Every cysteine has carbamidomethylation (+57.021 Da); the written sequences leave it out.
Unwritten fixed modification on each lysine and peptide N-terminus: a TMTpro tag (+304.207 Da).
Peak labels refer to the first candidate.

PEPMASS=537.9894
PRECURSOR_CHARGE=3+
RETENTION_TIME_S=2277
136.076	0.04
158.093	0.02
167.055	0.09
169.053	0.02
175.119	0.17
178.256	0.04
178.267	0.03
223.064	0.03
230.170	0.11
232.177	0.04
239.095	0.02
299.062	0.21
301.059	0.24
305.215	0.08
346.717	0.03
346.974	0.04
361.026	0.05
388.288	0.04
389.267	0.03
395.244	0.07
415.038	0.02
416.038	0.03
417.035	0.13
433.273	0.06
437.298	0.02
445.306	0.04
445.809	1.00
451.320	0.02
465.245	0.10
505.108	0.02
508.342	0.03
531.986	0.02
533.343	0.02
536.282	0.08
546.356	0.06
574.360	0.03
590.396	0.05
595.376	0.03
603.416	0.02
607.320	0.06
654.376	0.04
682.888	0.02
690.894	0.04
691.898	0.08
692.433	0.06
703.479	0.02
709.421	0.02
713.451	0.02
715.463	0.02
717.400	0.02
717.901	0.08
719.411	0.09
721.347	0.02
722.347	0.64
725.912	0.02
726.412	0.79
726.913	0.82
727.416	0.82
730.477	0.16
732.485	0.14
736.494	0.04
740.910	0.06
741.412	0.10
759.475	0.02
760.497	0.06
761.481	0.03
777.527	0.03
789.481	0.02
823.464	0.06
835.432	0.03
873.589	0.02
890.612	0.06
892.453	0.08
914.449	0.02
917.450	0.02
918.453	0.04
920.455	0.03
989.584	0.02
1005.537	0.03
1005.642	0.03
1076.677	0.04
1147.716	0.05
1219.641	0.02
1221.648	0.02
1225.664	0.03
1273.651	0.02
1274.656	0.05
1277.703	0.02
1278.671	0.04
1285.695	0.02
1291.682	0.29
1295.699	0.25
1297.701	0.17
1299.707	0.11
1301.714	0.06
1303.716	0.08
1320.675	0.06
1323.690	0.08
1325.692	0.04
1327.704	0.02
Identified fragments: 175.119: y1 +R, 777.527: y4 +GLK, 389.267: y4^2, 890.612: y5 +L, 445.809: y5^2, 1005.642: y6 +D, 1076.677: y7 +A, 1147.716: y8 +A, 574.360: y8^2, 465.245: b1 +C, 536.282: b2 +A, 607.320: b3 +A, 722.347: b4 +D, 835.432: b5 +L, 892.453: b6 +G, 1005.537: b7 +L, 158.093: y1-NH3, 590.396: y2-NH3, 703.479: y3-NH3, 760.497: y4-NH3, 873.589: y5-NH3, 437.298: y5-NH3^2, 531.986: p-H2O^3, 603.416: int GLK, 305.215: cleaved tag
Sequence: CAADLGLKR
Confidence: 99%
Mods: only the fixed ones; Explained intensity: 29%; Protein's organism: Mus musculus; Measured neutral mass: 1610.946 Da

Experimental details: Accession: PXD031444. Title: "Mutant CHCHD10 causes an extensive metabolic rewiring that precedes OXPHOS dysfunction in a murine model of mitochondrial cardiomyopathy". Species: Mus musculus. Enzyme used for proteolysis: trypsin. Instrument = Orbitrap Fusion Lumos; fragmentation = HCD.